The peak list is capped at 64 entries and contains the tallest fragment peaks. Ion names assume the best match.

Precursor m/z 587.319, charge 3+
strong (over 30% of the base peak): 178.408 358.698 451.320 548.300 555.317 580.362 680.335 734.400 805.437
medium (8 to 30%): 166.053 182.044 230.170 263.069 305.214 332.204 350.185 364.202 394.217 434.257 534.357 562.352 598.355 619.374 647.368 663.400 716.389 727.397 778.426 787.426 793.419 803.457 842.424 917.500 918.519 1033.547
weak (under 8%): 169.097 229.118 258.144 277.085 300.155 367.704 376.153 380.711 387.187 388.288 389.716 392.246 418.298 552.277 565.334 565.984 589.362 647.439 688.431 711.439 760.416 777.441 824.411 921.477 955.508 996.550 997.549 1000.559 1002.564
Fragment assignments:
451.320	y1+ +K[TMTpro]
580.362	y2+ +E
727.397	y3+ +M[Oxidation]
364.202	y3++
842.424	y4+ +D
955.508	y5+ +L
434.257	b1+ +[TMTpro]-E
548.300	b2+ +N
647.368	b3+ +V
734.400	b4+ +S
805.437	b5+ +A
918.519	b6+ +L
1033.547	b7+ +D
562.352	y2-H2O+
663.400	y3-CH4SO+
332.204	y3-CH4SO++
778.426	y4-CH4SO+
824.411	y4-H2O+
716.389	b4-H2O+
787.426	b5-H2O+
619.374	a3+
777.441	a5+
565.984	prec-CH4SO+++
229.118	int. LD
258.144	int. VSA
263.069	int. DM[Oxidation]
277.085	int. M[Oxidation]E
300.155	int. ALD
376.153	int. LDM[Oxidation]
387.187	int. SALD
305.214	cleaved tag
Top candidate: [TMTpro]-ENVSALDM[Oxidation]EK[TMTpro]
Match confidence: 0.99
Other candidates: none found
PTMs: a TMTpro tag on the N-terminus, oxidation on M8 and a TMTpro tag on K10
Formula: C62[13C]14H128N14[15N]4O26S
Share of listed intensity explained: 57%
Bonds covered: 9 of 9
From protein: Pinin (PNN, Q9H307)
Location: 447-456
Organism: Homo sapiens

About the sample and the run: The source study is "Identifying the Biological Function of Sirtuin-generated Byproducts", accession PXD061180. Organism: Homo sapiens. Sample conditions: strain: HCT116; material: cell lysate; extract: soluble fraction after 48-58 °C heat gradient; multiplexed treatments: water control, O-acetyl-ADP-ribose, ADP-ribose, nicotinamide, NAD, AMP (1 mM each). Proteins were digested with trypsin. Note that the data were acquired on Orbitrap Fusion Lumos with HCD fragmentation.